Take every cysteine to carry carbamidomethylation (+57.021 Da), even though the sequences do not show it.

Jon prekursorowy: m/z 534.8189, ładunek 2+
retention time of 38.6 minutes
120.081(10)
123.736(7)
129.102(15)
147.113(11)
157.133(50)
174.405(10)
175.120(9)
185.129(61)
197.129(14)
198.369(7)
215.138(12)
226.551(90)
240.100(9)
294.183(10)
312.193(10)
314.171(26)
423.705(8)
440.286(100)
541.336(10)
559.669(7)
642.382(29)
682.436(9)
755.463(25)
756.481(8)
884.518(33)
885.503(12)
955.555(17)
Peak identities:
m/z 440.286: y4
m/z 185.129: b2
m/z 157.133: a2
m/z 642.382: y6
m/z 314.171: b3
m/z 755.463: y7
m/z 955.555: y9
m/z 129.102: y1-H2O
m/z 197.129: int(PV)
m/z 215.138: int(IT)
m/z 147.113: y1
m/z 294.183: int(PPV)
m/z 541.336: y5
Candidates, best first: {"LAEITTPPVK": "confident, 99%"}
Modified residues: none
Bond coverage: 7 of 9
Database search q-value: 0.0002

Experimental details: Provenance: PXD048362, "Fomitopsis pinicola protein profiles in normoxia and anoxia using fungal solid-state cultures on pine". The sample derives from Fomitopsis pinicola. Protease used: trypsin. Recorded on Orbitrap Exploris 480.